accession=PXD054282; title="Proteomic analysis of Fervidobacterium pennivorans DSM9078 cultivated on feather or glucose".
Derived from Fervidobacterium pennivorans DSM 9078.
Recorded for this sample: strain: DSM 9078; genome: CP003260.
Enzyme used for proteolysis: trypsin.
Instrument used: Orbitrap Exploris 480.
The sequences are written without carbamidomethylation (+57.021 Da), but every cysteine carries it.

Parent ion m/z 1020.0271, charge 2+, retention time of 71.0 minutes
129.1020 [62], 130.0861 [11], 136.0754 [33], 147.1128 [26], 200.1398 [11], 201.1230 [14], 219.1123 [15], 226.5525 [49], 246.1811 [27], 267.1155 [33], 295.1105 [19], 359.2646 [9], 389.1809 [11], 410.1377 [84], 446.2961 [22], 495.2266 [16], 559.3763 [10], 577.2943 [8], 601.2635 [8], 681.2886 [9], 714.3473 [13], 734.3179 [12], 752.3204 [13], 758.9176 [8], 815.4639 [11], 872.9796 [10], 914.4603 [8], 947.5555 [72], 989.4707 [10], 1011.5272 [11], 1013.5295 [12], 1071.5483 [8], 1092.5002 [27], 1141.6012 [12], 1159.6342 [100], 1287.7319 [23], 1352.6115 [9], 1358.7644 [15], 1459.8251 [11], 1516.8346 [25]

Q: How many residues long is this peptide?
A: Length: 18 residues.

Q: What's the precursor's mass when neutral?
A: 2038.040 Da, found by subtracting 1.00728 from the m/z and multiplying the difference by 2.

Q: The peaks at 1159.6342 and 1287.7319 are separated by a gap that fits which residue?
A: Gap 128.0977: lysine (K), residue mass 128.0950.

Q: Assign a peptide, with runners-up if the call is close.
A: YMDIGTAKPDPYQLSLVK, probability 0.99

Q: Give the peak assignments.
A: 129.1020 -> y1-H2O, 130.0861 -> y1-NH3, 136.0754 -> imm Y, 147.1128 -> y1, 200.1398 -> int AK, 201.1230 -> int LS, 246.1811 -> y2, 267.1155 -> a2, 295.1105 -> b2, 359.2646 -> y3, 389.1809 -> int PYQ, 410.1377 -> b3, 446.2961 -> y4, 559.3763 -> y5, 601.2635 -> int PDPYQ, 681.2886 -> b6, 714.3473 -> int PDPYQL, 734.3179 -> b7-H2O, 752.3204 -> b7, 758.9176 -> y14²⁺, 815.4639 -> y15²⁺, 872.9796 -> y16²⁺, 947.5555 -> y8, 1092.5002 -> b10, 1159.6342 -> y10, 1287.7319 -> y11, 1352.6115 -> b12, 1358.7644 -> y12, 1459.8251 -> y13, 1516.8346 -> y14

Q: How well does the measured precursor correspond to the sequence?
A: Calculated m/z 1020.0295 implies an error of -2.4 ppm.

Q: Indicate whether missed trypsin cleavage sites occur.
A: Count: 0.